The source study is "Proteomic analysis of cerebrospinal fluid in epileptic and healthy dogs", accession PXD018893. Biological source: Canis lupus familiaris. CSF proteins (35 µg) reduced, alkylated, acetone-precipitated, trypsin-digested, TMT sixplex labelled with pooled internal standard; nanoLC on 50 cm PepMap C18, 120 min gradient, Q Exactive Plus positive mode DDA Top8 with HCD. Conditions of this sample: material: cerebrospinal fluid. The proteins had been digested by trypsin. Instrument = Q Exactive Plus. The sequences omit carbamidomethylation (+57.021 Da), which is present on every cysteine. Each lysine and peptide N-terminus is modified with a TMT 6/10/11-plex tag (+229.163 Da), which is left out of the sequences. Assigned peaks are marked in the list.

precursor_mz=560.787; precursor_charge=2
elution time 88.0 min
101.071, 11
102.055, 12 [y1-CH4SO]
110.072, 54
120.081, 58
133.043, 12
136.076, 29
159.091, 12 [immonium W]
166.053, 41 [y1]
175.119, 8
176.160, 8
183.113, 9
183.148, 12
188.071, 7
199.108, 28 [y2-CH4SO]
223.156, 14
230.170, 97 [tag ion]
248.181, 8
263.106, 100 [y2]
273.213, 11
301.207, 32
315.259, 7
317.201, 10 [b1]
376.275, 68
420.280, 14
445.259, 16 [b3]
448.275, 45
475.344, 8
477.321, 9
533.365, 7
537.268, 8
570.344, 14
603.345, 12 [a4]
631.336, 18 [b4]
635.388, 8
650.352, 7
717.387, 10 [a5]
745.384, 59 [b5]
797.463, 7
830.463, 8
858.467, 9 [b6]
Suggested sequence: SAGWNIPM(+15.99) (prob. 0.99)
Mods: oxidation on M8 | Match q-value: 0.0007 | Precursor neutral mass: 1119.559 Da | Order taken from the database: A2-G3